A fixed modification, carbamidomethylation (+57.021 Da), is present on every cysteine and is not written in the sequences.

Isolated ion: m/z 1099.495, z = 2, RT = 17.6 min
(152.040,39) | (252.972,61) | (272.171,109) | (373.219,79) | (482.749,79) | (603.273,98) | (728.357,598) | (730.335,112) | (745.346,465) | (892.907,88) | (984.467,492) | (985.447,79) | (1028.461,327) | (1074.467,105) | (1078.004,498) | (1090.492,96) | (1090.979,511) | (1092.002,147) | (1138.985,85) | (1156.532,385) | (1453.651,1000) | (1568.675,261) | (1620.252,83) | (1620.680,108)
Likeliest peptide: [+43.0058]-VSQGSKDPAEGDGAQPEETPR
ID confidence: 90%
Theoretical neutral mass: 2196.9883 Da; Explained intensity: 67%; Protein match: Neutral alpha-glucosidase AB (GANAB, Q14697); Observed mass: 2196.975 Da
Peak labels:
mz,ion
272.171,y2
373.219,y3
728.357,y6
745.346,b7
984.467,y9
1028.461,y20²⁺
1090.492,precursor-H2O²⁺
1090.979,precursor-NH3²⁺
1453.651,y14
1568.675,y15

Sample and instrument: Organism(s): Homo sapiens. Sample conditions: run type: fraction series; strain: Hep3B; material: cells; health: hepatocellular carcinoma; method: Q Exactive, data-dependent LC-MS/MS; fraction: fraction 12. The peptide ions were fragmented by HCD.